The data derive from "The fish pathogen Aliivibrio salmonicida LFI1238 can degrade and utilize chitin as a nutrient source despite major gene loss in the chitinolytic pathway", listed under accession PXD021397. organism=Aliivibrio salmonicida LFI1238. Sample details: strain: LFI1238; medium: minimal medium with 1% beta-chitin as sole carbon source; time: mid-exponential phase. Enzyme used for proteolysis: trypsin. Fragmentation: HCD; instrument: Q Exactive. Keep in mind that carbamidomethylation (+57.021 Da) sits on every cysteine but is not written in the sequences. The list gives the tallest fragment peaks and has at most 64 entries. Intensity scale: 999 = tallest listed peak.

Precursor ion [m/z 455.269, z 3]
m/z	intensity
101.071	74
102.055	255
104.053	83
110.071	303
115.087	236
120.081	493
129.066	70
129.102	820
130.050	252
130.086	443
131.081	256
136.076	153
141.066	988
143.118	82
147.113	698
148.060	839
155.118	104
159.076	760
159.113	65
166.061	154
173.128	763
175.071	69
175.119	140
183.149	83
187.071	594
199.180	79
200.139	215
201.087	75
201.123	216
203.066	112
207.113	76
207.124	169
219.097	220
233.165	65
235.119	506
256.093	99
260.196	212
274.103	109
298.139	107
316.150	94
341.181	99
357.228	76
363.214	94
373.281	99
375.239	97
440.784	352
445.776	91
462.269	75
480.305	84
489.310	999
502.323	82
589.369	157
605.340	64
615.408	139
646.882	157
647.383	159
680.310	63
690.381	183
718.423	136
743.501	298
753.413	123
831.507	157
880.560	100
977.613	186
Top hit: ADSLPHKIELLK, probability 99%
Molecular formula: C62H106N16O18
Theoretical neutral mass: 1362.7871 Da
Explained intensity: 50%
Protein match: ATP-dependent RNA helicase SrmB (srmB, B6EMW4)
Position in protein: 228-239
Taxon: Aliivibrio salmonicida
Precursor neutral mass: 1362.785 Da
Identified fragments:
101.071	74	unknown
102.055	255	Imm-E
104.053	83	unknown
110.071	303	Imm-H
115.087	236	unknown
120.081	493	unknown
129.066	70	unknown
129.102	820	y1-H2O
130.050	252	unknown
130.086	443	y1-NH3
131.081	256	unknown
136.076	153	unknown
141.066	988	unknown
143.118	82	unknown
147.113	698	y1
148.060	839	unknown
155.118	104	unknown
159.076	760	a2
159.113	65	unknown
166.061	154	unknown
173.128	763	unknown
175.071	69	unknown
175.119	140	unknown
183.149	83	unknown
187.071	594	b2
199.180	79	unknown
200.139	215	unknown
201.087	75	unknown
201.123	216	unknown
203.066	112	unknown
207.113	76	unknown
207.124	169	unknown
219.097	220	unknown
233.165	65	unknown
235.119	506	unknown
256.093	99	b3-H2O
260.196	212	y2
274.103	109	b3
298.139	107	DSL-H2O internal
316.150	94	DSL internal
341.181	99	unknown
357.228	76	unknown
363.214	94	PHK internal
373.281	99	y3
375.239	97	unknown
440.784	352	y7++
445.776	91	unknown
462.269	75	unknown
480.305	84	y8-H2O++
489.310	999	y8++
502.323	82	y4
589.369	157	y10++
605.340	64	PHKIE internal
615.408	139	y5
646.882	157	y11++
647.383	159	y11++ iso1
680.310	63	unknown
690.381	183	unknown
718.423	136	PHKIEL internal
743.501	298	y6
753.413	123	unknown
831.507	157	unknown
880.560	100	y7
977.613	186	y8